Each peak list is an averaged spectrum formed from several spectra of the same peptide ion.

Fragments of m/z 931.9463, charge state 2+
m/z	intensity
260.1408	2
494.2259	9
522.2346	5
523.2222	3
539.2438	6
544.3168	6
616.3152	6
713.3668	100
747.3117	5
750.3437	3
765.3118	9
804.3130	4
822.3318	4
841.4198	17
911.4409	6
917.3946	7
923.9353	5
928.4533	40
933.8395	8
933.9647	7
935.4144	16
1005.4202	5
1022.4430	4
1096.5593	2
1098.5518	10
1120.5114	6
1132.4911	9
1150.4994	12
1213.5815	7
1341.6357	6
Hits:
1. ATWYQDGISQPPC[Carbamidomethyl]IAR (99%)
Modifications: carbamidomethylation on C13
Chemical formula: C82H123N23O25S
Share of listed intensity explained: 82%
Residues whose order the peaks leave open: A1-Y4, P12-R16
Fragment ions:
616.3152  y5
713.3668  y6
841.4198  y7
928.4533  y8
1098.5518  y10
1213.5815  y11
1341.6357  y12
522.2346  b4
765.3118  b6
822.3318  b7
935.4144  b8
1022.4430  b9
1150.4994  b10
804.3130  b7-H2O
917.3946  b8-H2O
1005.4202  b9-NH3
1132.4911  b10-H2O
494.2259  a4

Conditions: Derived from Zea mays. Frag. method: CID.